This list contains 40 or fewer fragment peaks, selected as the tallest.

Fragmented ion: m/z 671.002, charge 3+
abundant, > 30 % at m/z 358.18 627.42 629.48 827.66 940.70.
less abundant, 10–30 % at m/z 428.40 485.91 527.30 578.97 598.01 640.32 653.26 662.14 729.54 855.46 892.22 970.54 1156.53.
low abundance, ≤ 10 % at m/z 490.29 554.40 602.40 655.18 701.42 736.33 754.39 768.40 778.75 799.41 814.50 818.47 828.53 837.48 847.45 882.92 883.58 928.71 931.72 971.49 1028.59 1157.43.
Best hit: GQAARRAGSPGFPGAGPGGGGQT
Reliability: low
Measured neutral mass: 2009.984 Da
Fragment annotation:
b13 2+	627.42
b12 2+	578.97
b9 2+	428.40
b9 or y11	855.46
y14 or b12	1156.53
b6	640.32
b8 or b17 2+	768.40
b21 2+	882.92
y9	701.42
b9-H2O	837.48

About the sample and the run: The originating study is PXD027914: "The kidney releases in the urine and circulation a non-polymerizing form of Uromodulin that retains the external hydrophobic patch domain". The sample derives from Homo sapiens. The digestion used chymotrypsin. Precursor fragmentation: CID. The fragment scans are low resolution (about ±0.5 m/z).